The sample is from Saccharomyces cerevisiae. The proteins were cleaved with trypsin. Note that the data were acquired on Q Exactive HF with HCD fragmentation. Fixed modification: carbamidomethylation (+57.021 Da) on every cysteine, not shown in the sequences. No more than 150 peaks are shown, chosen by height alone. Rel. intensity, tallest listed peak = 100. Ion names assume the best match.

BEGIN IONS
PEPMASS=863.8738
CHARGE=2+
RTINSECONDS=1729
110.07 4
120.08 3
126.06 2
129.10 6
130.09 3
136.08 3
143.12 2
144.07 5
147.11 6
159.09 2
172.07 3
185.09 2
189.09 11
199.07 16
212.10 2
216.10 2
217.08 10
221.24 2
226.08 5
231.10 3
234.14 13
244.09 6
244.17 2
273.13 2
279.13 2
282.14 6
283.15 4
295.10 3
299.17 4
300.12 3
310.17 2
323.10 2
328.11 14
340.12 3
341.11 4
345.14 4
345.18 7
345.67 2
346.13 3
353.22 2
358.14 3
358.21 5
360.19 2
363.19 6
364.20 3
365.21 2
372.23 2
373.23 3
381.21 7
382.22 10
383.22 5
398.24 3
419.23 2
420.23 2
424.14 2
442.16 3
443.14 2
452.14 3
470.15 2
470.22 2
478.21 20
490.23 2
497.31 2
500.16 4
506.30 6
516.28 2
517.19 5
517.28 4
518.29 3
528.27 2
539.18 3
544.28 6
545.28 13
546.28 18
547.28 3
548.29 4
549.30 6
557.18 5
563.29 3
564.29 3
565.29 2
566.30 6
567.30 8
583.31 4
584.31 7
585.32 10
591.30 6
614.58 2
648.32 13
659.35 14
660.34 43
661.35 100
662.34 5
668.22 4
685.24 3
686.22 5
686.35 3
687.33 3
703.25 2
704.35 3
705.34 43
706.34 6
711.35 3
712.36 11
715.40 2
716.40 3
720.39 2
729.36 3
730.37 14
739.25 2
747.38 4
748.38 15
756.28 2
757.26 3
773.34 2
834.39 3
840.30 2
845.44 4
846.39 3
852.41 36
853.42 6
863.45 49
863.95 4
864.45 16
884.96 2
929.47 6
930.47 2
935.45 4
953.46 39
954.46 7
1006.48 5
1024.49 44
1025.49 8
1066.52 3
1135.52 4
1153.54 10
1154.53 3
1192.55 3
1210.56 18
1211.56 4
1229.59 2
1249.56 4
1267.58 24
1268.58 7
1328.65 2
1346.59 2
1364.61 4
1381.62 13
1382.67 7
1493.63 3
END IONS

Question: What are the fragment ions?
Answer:
y1 +K 147.11
y2 +S 234.14
y3 +E 363.19
y4 +D 478.21
y5 +I 591.30
y6 +G 648.32
y7 +G 705.34
y8 +F 852.41
y9 +T 953.46
y10 +A 1024.49
y11 +E 1153.54
y12 +G 1210.56
y13 +G 1267.58
y14 +N 1381.62
b2 +DT 217.08
b5 +ENG 517.19
y1-H2O 129.10
y1-NH3 130.09
y3-H2O 345.18
y7-H2O 687.33
y8-H2O 834.39
y9-H2O 935.45
y10-H2O 1006.48
y11-H2O 1135.52
y12-H2O 1192.55
y13-H2O 1249.56
b2-H2O 199.07
b3-H2O 328.11
b4-H2O 442.16
b4-NH3 443.14
b5-NH3 500.16
b6-NH3 557.18
b7-H2O 685.24
b7-NH3 686.22
b8-H2O 756.28
b8-NH3 757.26
a2 189.09
internal NG 172.07
internal EN-CO 216.10
internal EN-H2O 226.08
internal TE 231.10
internal EN 244.09
internal TEN 345.14
internal ENGG 358.14
imm F 120.08
y7 13C 706.34
y8 13C 853.42
y9 13C 954.46
y10 13C 1025.49
y11 13C 1154.53
y12 13C 1211.56
y13 13C 1268.58

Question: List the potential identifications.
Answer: DTENGGEATFGGIDESK
Confidence: 99%

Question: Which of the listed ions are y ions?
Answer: y1, y2, y3, y4, y5, y6, y7, y8, y9, y10, y11, y12, y13 and y14.

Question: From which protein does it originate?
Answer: Saccharopepsin (PEP4, P07267), residues 238 to 254.